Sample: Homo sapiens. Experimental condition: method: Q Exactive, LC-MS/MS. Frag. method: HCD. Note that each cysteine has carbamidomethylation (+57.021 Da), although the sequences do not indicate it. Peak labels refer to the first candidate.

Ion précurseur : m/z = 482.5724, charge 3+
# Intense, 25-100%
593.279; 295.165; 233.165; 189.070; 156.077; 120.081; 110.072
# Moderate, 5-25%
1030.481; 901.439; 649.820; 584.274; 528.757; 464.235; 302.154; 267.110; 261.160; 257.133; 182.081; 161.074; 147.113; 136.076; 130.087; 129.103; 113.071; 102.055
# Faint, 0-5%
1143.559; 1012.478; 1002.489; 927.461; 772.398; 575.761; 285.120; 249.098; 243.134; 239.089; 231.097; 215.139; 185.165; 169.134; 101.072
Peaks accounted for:
- imm(F), 120.08
- y10 2+, 593.28
- a2, 233.17
- y1, 156.08
- imm(H), 110.07
- y10-H2O 2+, 584.27
- y11 2+, 649.82
- y9 2+, 528.76
- b2, 261.16
- y8 2+, 464.24
- imm(E), 102.06
- y2-H2O, 267.11
- y2, 285.12
- internal LE-CO, 215.14
- y8, 927.46
- imm(Q), 101.07
- internal LE, 243.13
Possible identities:
1. FLEEATRVSQEH, 99%
Molecular formula: C62H96N18O22; Calculated mass: 1444.6947 Da; Matched intensity: 62%; Bonds covered: 6 of 11; From protein: Carbamoyl-phosphate synthase [ammonia], mitochondrial (CPS1, P31327); Position in protein: 1151-1162; Protein's organism: Homo sapiens; Observed mass: 1444.695 Da; Residues whose order the peaks leave open: A5-Q10